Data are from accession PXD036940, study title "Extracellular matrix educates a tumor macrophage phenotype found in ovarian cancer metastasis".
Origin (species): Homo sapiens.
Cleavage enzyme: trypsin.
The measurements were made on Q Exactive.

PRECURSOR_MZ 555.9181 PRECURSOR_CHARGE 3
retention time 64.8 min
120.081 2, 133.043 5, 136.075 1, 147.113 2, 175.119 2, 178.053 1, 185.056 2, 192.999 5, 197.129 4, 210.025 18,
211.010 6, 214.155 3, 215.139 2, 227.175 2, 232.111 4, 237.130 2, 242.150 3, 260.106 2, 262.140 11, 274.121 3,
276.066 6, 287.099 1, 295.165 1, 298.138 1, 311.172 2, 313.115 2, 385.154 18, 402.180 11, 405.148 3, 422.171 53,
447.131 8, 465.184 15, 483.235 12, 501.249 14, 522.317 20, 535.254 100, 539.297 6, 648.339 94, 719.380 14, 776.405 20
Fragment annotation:
- y1 +K, 147.113
- y2 +D, 262.140
- y3 +C(+57.02), 422.171
- y4 +L, 535.254
- y5 +I, 648.339
- y6 +A, 719.380
- y7 +G, 776.405
- b2 +QI, 242.150
- b3 +C(+57.02), 402.180
- b4 +V, 501.249
- y3-17, 405.148
- b3-17, 385.154
- b4-18, 483.235
- a2, 214.155
- IL internal, 227.175
- C(+57.02)V-28 internal, 232.111
- C(+57.02)V internal, 260.106
- IC(+57.02) internal, 274.121
- C(+57.02)D internal, 276.066
- DNG internal, 287.099
- C(+57.02)DNG internal, 447.131
- imm C(cam), 133.043
Sequence: QIC(+57.02)VC(+57.02)DNGAILC(+57.02)DK (confidence 99%)
Modifications: carbamidomethylation on C3, carbamidomethylation on C5 and carbamidomethylation on C12
Bond coverage: 10 of 13
Source protein: Collagen alpha-2(V) chain (COL5A2, P05997)
Specificity: one end was not made by the enzyme
Order taken from the database: Q1-I2, C5-N7